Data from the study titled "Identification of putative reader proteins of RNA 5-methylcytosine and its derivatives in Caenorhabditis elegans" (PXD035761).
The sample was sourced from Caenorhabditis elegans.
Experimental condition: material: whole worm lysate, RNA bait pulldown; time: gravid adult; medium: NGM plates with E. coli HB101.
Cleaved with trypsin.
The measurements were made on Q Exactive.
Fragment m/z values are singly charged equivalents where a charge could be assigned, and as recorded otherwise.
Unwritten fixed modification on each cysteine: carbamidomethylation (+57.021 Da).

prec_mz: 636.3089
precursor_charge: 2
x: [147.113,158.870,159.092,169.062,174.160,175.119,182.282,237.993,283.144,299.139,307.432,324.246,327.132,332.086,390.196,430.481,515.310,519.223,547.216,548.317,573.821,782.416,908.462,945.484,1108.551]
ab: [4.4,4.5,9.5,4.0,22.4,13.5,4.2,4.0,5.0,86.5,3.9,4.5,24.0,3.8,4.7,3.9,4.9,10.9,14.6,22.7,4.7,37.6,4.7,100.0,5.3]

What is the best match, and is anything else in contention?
{"YYYFSPLYR": "99%"}

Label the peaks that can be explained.
175.119 → y1
299.139 → a2
327.132 → b2
548.317 → y4
782.416 → y6
945.484 → y7
1108.551 → y8

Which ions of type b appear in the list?
b2.

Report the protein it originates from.
Uncharacterized protein (CELE_R13H4.2, A5Z2W3), residues 80 to 88.

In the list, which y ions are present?
y1, y4, y6, y7 and y8.

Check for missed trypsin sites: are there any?
No missed sites.